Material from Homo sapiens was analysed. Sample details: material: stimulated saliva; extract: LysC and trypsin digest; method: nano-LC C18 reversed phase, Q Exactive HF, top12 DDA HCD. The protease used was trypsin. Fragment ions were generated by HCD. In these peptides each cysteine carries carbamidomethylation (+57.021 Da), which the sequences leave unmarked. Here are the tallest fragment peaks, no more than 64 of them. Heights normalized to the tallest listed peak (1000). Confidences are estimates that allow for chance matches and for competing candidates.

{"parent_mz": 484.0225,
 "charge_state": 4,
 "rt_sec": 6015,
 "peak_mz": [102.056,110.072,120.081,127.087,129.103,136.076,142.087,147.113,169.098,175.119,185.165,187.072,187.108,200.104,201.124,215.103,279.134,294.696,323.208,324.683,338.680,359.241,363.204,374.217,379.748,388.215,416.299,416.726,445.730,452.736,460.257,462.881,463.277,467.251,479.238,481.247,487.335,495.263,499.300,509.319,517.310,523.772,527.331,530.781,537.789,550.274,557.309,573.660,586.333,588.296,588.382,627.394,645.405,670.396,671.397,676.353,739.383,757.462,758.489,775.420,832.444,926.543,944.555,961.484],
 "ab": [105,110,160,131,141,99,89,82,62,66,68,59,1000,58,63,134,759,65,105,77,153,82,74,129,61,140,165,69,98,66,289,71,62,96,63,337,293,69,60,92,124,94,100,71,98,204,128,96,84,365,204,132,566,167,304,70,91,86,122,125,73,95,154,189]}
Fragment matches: 147.113 [y1 +K] | 416.299 [y3 +LR] | 487.335 [y4 +A] | 588.382 [y5 +T] | 294.696 [y5++] | 645.405 [y6 +G] | 323.208 [y6++] | 758.489 [y7 +L] | 379.748 [y7++] | 944.555 [y9 +GE] | 573.660 [y16+++] | 215.103 [b2 +DV] | 445.730 [b8++] | 495.263 [b9++ +V] | 523.772 [b10++ +G] | 588.296 [b11++ +E] | 129.103 [y1-H2O] | 627.394 [y6-H2O] | 926.543 [y9-H2O] | 187.108 [a2] | 187.072 [int GE] | 102.056 [E immonium] | 110.072 [H immonium]
Proposed sequence: DVGPHRDLVGELGTALRK 99%
Molecular formula: C83H141N27O26; Monoisotopic mass: 1932.0541 Da; Precursor mass error: +3.5 ppm; Precursor neutral mass: 1932.061 Da